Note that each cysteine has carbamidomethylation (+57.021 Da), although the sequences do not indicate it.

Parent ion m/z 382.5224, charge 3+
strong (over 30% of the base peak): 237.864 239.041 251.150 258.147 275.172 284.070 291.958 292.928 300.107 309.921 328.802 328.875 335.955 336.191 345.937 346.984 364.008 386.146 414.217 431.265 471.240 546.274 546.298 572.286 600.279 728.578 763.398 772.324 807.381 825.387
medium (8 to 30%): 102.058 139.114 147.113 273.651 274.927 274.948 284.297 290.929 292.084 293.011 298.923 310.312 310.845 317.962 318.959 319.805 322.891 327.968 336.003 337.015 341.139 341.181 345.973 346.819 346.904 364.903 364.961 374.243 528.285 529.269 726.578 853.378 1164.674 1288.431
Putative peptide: LHYGEN(deam)GVQK [near certain]
PTMs: deamidation on N6; Molecular formula: C50H76N14O17; Calculated monoisotopic mass: 1144.5513 Da; Mass error: -5.2 ppm; Matched intensity: 29%; Bond coverage: 8 of 9; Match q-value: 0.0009; Observed mass: 1144.545 Da; Stretches of unproven order: L1-H2
Peaks accounted for: y1 147.113 | y2 275.172 | y3 374.243 | y4 431.265 | y5 546.298 | y5++ 273.651 | b2 251.150 | b3 414.217 | b4 471.240 | b5 600.279 | b7 772.324 | y2-NH3 258.147 | y5-NH3 529.269 | b8-H2O 853.378 | a5 572.286

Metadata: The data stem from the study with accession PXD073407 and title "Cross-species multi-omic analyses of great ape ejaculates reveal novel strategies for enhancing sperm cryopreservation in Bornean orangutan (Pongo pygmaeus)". The study's record names Pan troglodytes and Pongo pygmaeus. Experimental condition: material: seminal plasma. For digestion, trypsin was used. Spectra from Orbitrap Fusion.